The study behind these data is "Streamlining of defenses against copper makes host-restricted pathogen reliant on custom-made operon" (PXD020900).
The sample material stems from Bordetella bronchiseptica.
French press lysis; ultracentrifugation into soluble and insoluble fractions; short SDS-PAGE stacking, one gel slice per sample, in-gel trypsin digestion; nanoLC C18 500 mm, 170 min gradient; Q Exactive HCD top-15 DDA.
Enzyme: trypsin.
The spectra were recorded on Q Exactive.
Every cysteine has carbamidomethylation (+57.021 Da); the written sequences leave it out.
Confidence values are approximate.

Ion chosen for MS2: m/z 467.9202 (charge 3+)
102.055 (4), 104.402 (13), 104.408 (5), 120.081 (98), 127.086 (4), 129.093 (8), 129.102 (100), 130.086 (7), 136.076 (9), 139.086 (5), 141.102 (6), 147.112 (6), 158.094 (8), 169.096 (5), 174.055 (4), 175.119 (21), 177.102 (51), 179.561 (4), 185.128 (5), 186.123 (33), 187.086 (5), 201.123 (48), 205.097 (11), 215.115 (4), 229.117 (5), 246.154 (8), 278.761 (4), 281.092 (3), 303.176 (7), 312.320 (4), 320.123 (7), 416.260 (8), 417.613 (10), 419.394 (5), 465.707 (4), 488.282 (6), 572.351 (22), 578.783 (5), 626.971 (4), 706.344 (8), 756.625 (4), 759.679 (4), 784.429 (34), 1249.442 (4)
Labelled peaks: 175.119 -> y1 +R, 246.154 -> y2 +A, 303.176 -> y3 +G, 416.260 -> y4 +I, 572.351 -> y6 +GV, 784.429 -> y8 +PD, 205.097 -> b2 +GF, 320.123 -> b3 +D, 158.094 -> y1-NH3, 187.086 -> b2-H2O, 177.102 -> a2, 186.123 -> int. GK, 201.123 -> int. DI-CO, 229.117 -> int. DI, 120.081 -> imm F
Best match: GFDIGKPDGVIGAR
Certainty: near certain, 99%
Lower-ranked matches: none close
Theoretical neutral mass: 1400.7412 Da
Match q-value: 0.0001